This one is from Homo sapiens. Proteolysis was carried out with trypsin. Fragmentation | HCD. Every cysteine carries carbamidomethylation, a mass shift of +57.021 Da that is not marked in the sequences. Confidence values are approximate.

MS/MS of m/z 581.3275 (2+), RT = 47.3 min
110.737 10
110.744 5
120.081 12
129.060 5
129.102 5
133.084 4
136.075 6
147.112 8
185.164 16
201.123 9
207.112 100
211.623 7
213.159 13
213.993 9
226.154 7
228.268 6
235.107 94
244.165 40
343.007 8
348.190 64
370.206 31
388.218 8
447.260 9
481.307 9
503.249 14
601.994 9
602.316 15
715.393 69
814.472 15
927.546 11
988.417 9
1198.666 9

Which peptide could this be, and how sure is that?
SFLVIVDGSPK
Confidence: 0.99

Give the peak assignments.
207.112,a2
235.107,b2
715.393,y7
348.190,b3
244.165,y2
370.206,y4-18
185.164,internal LV-28
814.472,y8
602.316,y6
503.249,y5
213.159,internal LV
120.081,Imm-F
927.546,y9
447.260,b4
388.218,y4
147.112,y1
226.154,y2-18
129.102,y1-18

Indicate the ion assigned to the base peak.
Assignment for m/z 207.112: a2, i.e. the first 2 residues (SF), charge 1+, minus CO.